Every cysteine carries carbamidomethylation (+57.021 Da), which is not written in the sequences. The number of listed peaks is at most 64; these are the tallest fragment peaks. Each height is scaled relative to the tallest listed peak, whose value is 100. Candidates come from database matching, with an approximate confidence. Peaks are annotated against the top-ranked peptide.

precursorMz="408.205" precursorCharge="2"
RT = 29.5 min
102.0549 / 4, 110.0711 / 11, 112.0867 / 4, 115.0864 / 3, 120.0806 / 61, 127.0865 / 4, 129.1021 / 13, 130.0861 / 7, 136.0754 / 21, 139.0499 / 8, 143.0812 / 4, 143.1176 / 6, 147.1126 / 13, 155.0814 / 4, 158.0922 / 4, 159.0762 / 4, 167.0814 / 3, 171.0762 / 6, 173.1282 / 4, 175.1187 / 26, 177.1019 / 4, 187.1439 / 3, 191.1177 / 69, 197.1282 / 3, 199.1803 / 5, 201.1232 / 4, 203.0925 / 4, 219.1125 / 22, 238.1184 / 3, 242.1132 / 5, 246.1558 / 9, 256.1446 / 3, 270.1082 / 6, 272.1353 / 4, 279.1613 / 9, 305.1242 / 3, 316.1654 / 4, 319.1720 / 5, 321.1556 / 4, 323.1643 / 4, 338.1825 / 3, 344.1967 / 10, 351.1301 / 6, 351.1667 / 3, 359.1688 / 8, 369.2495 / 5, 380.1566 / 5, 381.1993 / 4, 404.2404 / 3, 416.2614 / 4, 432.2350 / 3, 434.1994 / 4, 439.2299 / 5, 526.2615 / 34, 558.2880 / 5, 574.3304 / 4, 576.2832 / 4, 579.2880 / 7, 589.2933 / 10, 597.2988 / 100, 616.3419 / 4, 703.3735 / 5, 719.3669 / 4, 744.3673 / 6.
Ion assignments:
175.1187,y1 +R
338.1825,y2 +Y
439.2299,y3 +T
526.2615,y4 +S
597.2988,y5 +A
744.3673,y6 +F
219.1125,b2 +AF
158.0922,y1-NH3
321.1556,y2-NH3
579.2880,y5-H2O
359.1688,b4-H2O
191.1177,a2
159.0762,internal AS
112.0867,R-NH3 immonium
120.0806,F immonium
136.0754,Y immonium
Peptide: AFASTYR
How sure: 99%
Not ruled out: nothing close
Calculated mass: 814.3974 Da
Matched intensity: 61%
Species: Homo sapiens
Specificity: one end was not made by the enzyme
Residues whose order the peaks leave open: none

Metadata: Taxonomy: Homo sapiens. The peptides result from digestion with trypsin. Mass spectrometer Orbitrap Fusion Lumos, fragmentation HCD.